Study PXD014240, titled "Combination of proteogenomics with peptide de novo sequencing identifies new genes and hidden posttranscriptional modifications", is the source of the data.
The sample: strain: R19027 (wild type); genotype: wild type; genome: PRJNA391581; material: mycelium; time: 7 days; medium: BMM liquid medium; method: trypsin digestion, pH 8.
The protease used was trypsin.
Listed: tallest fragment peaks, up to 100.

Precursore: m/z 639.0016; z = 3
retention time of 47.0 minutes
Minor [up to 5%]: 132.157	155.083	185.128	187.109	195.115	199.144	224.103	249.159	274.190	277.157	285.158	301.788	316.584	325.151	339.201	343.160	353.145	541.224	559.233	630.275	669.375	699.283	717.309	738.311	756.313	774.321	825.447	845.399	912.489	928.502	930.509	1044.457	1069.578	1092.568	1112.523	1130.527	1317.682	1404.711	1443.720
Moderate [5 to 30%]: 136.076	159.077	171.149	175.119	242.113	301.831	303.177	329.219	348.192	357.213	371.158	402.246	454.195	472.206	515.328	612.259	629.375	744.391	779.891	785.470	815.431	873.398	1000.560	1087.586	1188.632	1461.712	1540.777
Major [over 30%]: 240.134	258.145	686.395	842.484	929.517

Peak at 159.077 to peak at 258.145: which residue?
Difference 99.068, in line with valine (V) (residue mass 99.068).

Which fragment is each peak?
y6: 686.395
b3-18: 240.134
y9: 929.517
b3: 258.145
y8: 842.484
y16^2: 779.891
y10: 1000.560
y3: 402.246
y11: 1087.586
y1: 175.119
y16-18: 1540.777
y12: 1188.632
int(PGSE): 371.158
y5: 629.375
y7: 785.470
a4: 329.219
y2: 303.177
b4: 357.213
y4: 515.328
int(PGS): 242.113
y15: 1461.712
int(PGSET): 472.206
b2: 159.077
int(VV-28): 171.149
y6-17: 669.375
y14: 1404.711
b13: 1130.527
y13: 1317.682
b13-18: 1112.523
int(PGSETS): 559.233
int(PG): 155.083
y15-18: 1443.720
y8-17: 825.447
b4-18: 339.201
y9-17: 912.489
y11-18: 1069.578
int(PGS-18): 224.103
int(GNL): 285.158
int(SV): 187.109
int(VV): 199.144

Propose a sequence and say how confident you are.
ASVVPGSETSASGVGNLVQR
Assignment confidence: 0.99
Next best: none